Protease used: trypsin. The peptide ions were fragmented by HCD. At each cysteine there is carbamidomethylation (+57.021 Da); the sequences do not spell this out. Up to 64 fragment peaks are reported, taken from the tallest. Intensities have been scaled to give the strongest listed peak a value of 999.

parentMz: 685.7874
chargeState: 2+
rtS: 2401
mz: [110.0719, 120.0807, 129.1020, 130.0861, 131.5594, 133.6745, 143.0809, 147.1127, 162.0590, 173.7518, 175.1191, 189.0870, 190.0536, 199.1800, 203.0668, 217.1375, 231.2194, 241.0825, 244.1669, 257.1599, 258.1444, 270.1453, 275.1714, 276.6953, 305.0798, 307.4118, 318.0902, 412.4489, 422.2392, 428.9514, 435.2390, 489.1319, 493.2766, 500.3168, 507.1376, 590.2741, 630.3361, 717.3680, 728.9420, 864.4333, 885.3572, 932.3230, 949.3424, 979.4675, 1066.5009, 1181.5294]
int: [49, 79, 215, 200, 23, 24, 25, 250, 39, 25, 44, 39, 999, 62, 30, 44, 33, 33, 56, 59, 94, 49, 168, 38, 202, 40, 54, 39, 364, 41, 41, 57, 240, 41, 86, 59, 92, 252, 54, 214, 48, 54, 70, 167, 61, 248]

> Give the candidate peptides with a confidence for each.
1. [Acetyl]-M[Oxidation]DSDFSHAFQK [high, 99%]

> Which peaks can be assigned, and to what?
147.1127,y_1
275.1714,y_2
422.2392,y_3
493.2766,y_4
630.3361,y_5
717.3680,y_6
864.4333,y_7
979.4675,y_8
1066.5009,y_9
1181.5294,y_10
190.0536,b_1
305.0798,b_2
507.1376,b_4
949.3424,b_8
129.1020,y_1-H2O
130.0861,y_1-NH3
257.1599,y_2-H2O
258.1444,y_2-NH3
241.0825,b_2-CH4SO
489.1319,b_4-H2O
162.0590,a_1
203.0668,int DS
110.0719,imm H
120.0807,imm F

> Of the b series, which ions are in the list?
b1, b2, b4 and b8.

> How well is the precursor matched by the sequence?
Theoretical m/z = 685.7877, thus error = -0.5 ppm.